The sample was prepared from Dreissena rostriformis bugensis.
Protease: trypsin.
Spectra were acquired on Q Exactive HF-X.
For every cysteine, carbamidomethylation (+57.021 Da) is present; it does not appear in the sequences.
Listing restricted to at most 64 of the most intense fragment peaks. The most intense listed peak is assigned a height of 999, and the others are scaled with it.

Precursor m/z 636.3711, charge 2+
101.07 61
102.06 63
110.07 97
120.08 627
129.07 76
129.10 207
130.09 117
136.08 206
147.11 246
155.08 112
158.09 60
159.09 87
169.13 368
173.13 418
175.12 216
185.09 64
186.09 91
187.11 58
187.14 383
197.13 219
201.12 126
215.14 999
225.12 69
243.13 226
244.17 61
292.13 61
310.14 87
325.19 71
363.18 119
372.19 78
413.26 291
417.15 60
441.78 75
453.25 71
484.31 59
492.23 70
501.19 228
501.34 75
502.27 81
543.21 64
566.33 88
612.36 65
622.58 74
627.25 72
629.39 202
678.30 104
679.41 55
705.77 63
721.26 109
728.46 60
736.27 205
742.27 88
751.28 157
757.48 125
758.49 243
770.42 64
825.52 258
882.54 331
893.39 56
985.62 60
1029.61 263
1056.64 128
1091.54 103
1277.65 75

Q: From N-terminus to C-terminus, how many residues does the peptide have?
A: The peptide has 11 residues.

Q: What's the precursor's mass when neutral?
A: That works out to 1270.728 Da: (m/z − 1.00728) × 2.

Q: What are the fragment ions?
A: y_1 +K (147.11), y_4 +QII (501.34), y_5 +Q (629.39), y_6 +V (728.46), y_7 +P (825.52), y_7 2+ (413.26), y_8 +G (882.54), y_8 2+ (441.78), y_9 +F (1029.61), b_2 +EI (243.13), y_1-H2O (129.10), y_1-NH3 (130.09), y_4-NH3 (484.31), y_5-NH3 (612.36), b_2-H2O (225.12), b_3-H2O (372.19), a_1 (102.06), a_2 (215.14), int(GP) (155.08), int(PV-CO) (169.13), int(PV) (197.13), int(PVQ) (325.19), int(PVQQ) (453.25), int(PVQQI) (566.33), int(PVQQII) (679.41), Imm-Q (101.07), Imm-F (120.08)

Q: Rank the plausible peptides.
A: {"EIFGPVQQIIK": "firm"}